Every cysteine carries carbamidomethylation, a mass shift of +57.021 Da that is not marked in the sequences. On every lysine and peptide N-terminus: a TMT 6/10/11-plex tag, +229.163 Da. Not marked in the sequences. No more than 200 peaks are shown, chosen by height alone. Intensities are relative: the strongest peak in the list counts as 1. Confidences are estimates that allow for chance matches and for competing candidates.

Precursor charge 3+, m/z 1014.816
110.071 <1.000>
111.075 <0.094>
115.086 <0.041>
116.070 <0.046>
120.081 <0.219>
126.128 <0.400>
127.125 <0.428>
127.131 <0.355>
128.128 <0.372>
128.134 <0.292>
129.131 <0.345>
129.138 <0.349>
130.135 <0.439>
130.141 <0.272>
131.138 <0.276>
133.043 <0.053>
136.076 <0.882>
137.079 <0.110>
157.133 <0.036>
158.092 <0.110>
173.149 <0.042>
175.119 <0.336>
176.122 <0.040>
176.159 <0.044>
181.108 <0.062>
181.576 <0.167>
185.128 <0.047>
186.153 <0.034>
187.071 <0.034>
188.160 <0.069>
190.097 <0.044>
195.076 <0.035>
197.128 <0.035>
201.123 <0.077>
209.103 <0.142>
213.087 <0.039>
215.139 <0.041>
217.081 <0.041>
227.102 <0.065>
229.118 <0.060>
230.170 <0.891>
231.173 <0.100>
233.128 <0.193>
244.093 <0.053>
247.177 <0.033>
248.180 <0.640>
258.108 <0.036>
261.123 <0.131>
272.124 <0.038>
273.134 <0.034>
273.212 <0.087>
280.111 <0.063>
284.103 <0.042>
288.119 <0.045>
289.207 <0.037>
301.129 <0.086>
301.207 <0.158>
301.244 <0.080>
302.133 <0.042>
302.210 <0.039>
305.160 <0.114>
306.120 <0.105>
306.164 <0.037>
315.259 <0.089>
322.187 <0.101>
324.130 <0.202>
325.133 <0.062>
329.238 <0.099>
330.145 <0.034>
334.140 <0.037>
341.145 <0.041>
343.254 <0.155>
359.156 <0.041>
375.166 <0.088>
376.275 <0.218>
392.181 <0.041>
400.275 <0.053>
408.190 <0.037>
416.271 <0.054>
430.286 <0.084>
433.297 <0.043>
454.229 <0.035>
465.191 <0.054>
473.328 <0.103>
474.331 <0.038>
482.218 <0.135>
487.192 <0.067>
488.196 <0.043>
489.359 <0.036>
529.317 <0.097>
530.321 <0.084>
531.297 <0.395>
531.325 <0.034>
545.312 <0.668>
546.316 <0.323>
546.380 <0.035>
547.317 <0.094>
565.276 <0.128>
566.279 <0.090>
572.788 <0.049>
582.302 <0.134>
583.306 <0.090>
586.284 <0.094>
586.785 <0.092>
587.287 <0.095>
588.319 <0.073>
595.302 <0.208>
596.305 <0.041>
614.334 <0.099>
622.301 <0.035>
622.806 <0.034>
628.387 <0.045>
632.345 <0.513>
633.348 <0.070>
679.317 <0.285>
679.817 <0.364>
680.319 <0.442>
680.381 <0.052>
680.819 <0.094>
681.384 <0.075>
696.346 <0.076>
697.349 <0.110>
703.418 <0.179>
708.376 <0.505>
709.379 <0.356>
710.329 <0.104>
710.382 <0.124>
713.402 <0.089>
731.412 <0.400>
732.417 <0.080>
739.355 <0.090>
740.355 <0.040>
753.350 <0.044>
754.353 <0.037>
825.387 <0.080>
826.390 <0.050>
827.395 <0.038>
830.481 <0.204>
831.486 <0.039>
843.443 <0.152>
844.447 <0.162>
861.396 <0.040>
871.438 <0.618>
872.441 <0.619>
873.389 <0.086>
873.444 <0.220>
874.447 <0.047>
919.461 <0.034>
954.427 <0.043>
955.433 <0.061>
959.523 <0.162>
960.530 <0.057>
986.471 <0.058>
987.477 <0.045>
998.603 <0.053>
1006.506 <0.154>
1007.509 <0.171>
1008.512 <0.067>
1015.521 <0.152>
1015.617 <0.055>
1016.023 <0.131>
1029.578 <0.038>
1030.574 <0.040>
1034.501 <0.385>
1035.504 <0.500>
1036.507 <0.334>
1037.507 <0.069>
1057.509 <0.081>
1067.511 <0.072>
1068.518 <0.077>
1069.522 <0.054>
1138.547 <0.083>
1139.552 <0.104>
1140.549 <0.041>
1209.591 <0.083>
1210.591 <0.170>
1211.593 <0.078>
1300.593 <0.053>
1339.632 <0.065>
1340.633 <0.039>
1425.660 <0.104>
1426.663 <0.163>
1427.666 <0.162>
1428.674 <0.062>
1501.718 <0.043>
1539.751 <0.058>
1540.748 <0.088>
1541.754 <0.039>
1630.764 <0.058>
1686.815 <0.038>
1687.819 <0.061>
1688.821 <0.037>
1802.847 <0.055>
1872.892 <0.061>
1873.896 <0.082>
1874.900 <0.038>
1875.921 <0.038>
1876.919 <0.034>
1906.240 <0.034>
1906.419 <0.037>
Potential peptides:
1. LSDYYYHADFLSEAALEENPYFR	99%
PTMs: only the fixed ones | Formula: C139[13C]4H197N30[15N]O43 | Theoretical neutral mass: 3041.4286 Da | Bonds covered: 18 of 22 | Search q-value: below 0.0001 | Species: Mus musculus | Stretches of unproven order: A8-D9, F10-L11, S12-E13, P20-Y21
Identified fragments: 175.119: y1 +R; 322.187: y2 +F; 582.302: y4 +PY; 696.346: y5 +N; 825.387: y6 +E; 954.427: y7 +E; 1067.511: y8 +L; 1138.547: y9 +A; 1209.591: y10 +A; 1425.660: y12 +SE; 343.254: b1 +L; 430.286: b2 +S; 545.312: b3 +D; 708.376: b4 +Y; 871.438: b5 +Y; 1034.501: b6 +Y; 586.284: b7^2 +H; 679.317: b9^2 +AD; 158.092: y1-17; 305.160: y2-17; 565.276: y4-17; 315.259: a1; 680.381: a4; 843.443: a5; 1006.506: a6; 272.124: int EAA; 288.119: int SEA; 324.130: int HAD; 334.140: int ADF; 341.145: int ENP; 359.156: int SEAA; 375.166: int NPY; 408.190: int PYF; 487.192: int YHAD; 110.071: imm(H); 120.081: imm(F); 136.076: imm(Y); 230.170: intact tag; 126.128: tag reporter; 127.125: tag reporter; 127.131: tag reporter; 128.128: tag reporter; 128.134: tag reporter; 129.131: tag reporter; 129.138: tag reporter; 130.135: tag reporter; 130.141: tag reporter; 131.138: tag reporter; 111.075: imm(H) isotope; 137.079: imm(Y) isotope; 176.122: y1 isotope; 231.173: intact tag isotope; 306.164: y2-17 isotope; 325.133: int HAD isotope; 488.196: int YHAD isotope; 546.316: b3 isotope; 547.317: b3 2nd isotope; 566.279: y4-17 isotope; 583.306: y4 isotope; 586.785: b7^2 isotope; 587.287: b7^2 2nd isotope; 679.817: b9^2 isotope; 680.319: b9^2 2nd isotope; 680.819: b9^2 3rd isotope; 709.379: b4 isotope; 710.382: b4 2nd isotope; 826.390: y6 isotope; 827.395: y6 2nd isotope; 844.447: a5 isotope; 872.441: b5 isotope; 873.444: b5 2nd isotope; 874.447: b5 3rd isotope; 1007.509: a6 isotope; 1008.512: a6 2nd isotope; 1035.504: b6 isotope; 1036.507: b6 2nd isotope; 1037.507: b6 3rd isotope; 1068.518: y8 isotope; 1069.522: y8 2nd isotope; 1139.552: y9 isotope; 1140.549: y9 2nd isotope; 1426.663: y12 isotope; 1427.666: y12 2nd isotope; 1428.674: y12 3rd isotope

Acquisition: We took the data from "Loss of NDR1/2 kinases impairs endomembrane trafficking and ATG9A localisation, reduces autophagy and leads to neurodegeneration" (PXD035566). This one is from Mus musculus. Conditions of this sample: strain: C57BL/6J background; material: hippocampus; time: postnatal day 20; extract: total proteome (phospho-enrichment flow-through), high-pH reversed-phase fraction; tmt mix: 5 control and 5 Ndr1/2 double knockout hippocampi; fraction: high-pH fraction 4. Protein digestion was performed with trypsin. Acquisition: HCD on Orbitrap Eclipse.